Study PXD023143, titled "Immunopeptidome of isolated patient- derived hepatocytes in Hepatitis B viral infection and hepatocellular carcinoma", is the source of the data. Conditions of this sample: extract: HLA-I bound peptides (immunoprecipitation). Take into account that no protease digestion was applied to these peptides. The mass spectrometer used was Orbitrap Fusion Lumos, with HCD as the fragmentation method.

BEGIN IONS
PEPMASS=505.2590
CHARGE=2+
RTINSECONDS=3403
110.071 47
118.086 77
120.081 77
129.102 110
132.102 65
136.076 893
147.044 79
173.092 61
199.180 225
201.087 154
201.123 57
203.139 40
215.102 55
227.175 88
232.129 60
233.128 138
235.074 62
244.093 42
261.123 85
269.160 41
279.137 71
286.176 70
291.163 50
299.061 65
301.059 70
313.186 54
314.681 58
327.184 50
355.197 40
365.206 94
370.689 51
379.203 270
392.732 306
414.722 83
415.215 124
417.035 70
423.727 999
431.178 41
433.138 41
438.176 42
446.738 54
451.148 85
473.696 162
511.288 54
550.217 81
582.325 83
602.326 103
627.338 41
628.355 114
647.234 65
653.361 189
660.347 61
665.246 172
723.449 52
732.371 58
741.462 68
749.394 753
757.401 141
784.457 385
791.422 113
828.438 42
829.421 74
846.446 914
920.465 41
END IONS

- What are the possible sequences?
  YPFRLNEA
Conf.: 99%

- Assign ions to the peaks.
  120.081 = imm(F), 136.076 = imm(Y), 201.087 = y2-H2O, 233.128 = a2, 244.093 = NE internal, 261.123 = b2, 414.722 = y7-H2O 2+, 415.215 = y7-NH3 2+, 423.727 = y7 2+, 602.326 = y5, 628.355 = PFRLN internal, 660.347 = b5-NH3, 732.371 = y6-NH3, 749.394 = y6, 757.401 = PFRLNE internal, 791.422 = b6, 828.438 = y7-H2O, 829.421 = y7-NH3, 846.446 = y7, 920.465 = b7

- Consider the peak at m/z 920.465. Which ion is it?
  m/z 920.465 corresponds to b7, i.e. the first 7 residues (YPFRLNE), charge 1+.

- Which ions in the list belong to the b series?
  b2, b6 and b7.